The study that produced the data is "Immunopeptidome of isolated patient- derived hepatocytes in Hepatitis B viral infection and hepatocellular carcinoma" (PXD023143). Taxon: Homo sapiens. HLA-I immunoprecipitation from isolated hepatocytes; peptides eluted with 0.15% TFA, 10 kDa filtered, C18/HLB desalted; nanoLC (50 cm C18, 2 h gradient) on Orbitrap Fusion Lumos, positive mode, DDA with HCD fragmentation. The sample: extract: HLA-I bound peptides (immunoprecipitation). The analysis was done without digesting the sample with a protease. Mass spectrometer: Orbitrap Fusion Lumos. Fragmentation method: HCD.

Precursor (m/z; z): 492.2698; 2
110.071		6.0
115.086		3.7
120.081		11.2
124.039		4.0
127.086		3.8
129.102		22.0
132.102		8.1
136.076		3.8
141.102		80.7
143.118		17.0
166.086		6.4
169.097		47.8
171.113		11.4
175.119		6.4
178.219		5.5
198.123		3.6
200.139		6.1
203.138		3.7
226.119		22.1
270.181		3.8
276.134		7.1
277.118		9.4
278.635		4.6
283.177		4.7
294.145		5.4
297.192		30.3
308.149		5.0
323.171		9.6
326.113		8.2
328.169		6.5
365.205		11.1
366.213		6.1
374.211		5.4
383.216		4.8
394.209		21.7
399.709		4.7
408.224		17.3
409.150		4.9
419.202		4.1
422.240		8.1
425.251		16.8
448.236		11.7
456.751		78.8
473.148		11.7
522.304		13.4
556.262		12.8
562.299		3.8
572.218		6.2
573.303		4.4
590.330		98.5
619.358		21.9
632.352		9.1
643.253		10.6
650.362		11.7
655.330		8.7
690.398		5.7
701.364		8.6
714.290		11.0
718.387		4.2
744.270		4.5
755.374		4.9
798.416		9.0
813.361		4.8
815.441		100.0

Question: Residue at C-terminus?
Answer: F, phenylalanine.

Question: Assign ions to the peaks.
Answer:
| m/z | ion |
|---|---|
| 120.081 | Imm-F |
| 141.102 | a2 |
| 166.086 | y1 |
| 169.097 | b2 |
| 198.123 | int PQ-CO |
| 200.139 | int AK |
| 226.119 | int PQ |
| 276.134 | y2-H2O |
| 277.118 | y2-NH3 |
| 294.145 | y2 |
| 297.192 | int PAK |
| 323.171 | int PPQ |
| 366.213 | a4 |
| 394.209 | b4 |
| 399.709 | y7-NH3++ |
| 408.224 | y7++ |
| 422.240 | y3 |
| 425.251 | int QPAK |
| 448.236 | y8-NH3++ |
| 456.751 | y8++ |
| 522.304 | int PQPAK |
| 562.299 | b6 |
| 573.303 | y5-NH3 |
| 590.330 | y5 |
| 619.358 | int PPQPAK |
| 650.362 | int PQPAKQ |
| 690.398 | b7 |
| 701.364 | y6-NH3 |
| 718.387 | y6 |
| 798.416 | y7-NH3 |
| 815.441 | y7 |

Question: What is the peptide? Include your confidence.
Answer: APPQPAKQF (prob. 99%)

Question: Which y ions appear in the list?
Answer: y1, y2, y3, y5, y6, y7 and y8.

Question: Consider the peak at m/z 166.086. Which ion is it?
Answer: The peak at m/z 166.086 comes from y1, that is, the last residue (F), charge 1+.

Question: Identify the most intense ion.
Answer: Peak at m/z 815.441, assigned y7: the last 7 residues (PQPAKQF), charge 1+.